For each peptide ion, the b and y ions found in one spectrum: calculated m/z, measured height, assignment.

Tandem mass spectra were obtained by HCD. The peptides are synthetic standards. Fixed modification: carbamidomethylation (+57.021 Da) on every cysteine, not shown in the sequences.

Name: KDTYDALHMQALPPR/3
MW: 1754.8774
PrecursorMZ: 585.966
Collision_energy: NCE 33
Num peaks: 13
175.12 100 y1
244.13 10 b2
369.22 70 y3
472.73 20 b8++
475.26 30 y8++
482.31 20 y4
553.35 30 y5
681.40 40 y6
756.89 10 y13++
807.39 10 b7
812.44 30 y7
814.40 60 y14++
949.50 20 y8

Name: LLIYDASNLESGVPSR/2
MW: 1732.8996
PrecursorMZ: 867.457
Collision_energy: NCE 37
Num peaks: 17
175.12 15 y1
227.18 100 b2
262.15 3 y2
340.26 10 b3
359.20 73 y3
458.27 5 y4
515.29 12 y5
602.33 41 y6
731.37 31 y7
844.45 18 y8
958.50 18 y9
1003.55 1 b9
1045.53 40 y10
1116.56 51 y11
1231.59 47 y12
1394.65 53 y13
1507.74 14 y14

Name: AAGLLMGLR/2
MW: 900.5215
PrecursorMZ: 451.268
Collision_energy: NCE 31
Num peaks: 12
143.08 27 b2
175.12 17 y1
200.10 35 b3
288.20 2 y2
295.18 2 y5++
313.19 11 b4
345.22 24 y3
476.26 63 y4
589.35 97 y5
702.43 11 y6
759.45 100 y7
830.49 9 y8

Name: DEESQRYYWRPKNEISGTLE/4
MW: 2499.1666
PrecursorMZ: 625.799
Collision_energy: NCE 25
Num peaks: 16
148.06 100 y1
245.08 14 b2
261.14 17 y2
374.12 2 b3
544.29 3 y10++
622.34 5 y11++
665.65 4 b15+++
707.31 11 b10++
709.69 9 y17+++
713.67 2 b17+++
747.35 31 b18+++
752.71 26 y18+++
785.05 18 b19+++
990.51 4 y9
997.97 5 b15++
1120.52 7 b18++

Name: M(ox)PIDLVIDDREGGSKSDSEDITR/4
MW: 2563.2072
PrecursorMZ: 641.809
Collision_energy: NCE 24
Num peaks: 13
245.10 12 b2
358.18 12 b3
551.26 100 y15+++
589.60 12 y16+++
615.63 12 b17+++
627.29 62 y17+++
660.32 62 y18+++
698.01 25 y19+++
720.35 12 y6
736.35 62 y20+++
774.05 38 y21+++
806.40 38 y22+++
913.47 12 b8

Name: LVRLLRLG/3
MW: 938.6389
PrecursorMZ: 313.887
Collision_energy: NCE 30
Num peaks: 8
189.12 2 y2
345.22 3 y3
364.25 15 y6++
369.26 3 b3
413.78 100 y7++
458.31 6 y4
482.34 3 b4
571.39 13 y5

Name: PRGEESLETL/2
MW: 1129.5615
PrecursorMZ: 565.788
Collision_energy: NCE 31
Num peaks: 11
132.10 22 y1
233.15 45 y2
328.65 10 b6++
362.19 6 y3
449.72 11 b8++
500.24 10 b9++
569.27 10 b5
656.30 28 b6
769.38 52 b7
898.43 100 b8
999.47 13 b9

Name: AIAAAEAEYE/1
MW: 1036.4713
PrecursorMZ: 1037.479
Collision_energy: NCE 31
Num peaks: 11
148.06 11 y1
185.13 29 b2
256.17 100 b3
311.12 46 y2
327.20 91 b4
398.24 61 b5
511.20 6 y4
527.28 90 b6
598.32 52 b7
640.25 5 y5
727.36 25 b8

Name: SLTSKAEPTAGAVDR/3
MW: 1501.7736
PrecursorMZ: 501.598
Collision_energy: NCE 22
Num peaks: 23
175.12 1 y1
201.12 20 b2
259.14 1 y5++
290.15 3 y2
294.66 7 y6++
302.17 3 b3
389.21 10 y3
393.71 16 y8++
407.72 4 b8++
458.24 6 b9++
460.25 6 y4
493.76 5 b10++
517.27 47 y5
522.27 3 b11++
557.80 6 y11++
588.31 25 y6
601.31 9 y12++
651.84 100 y13++
689.36 5 y7
717.38 11 b7
786.41 6 y8
915.48 7 b9
986.52 1 b10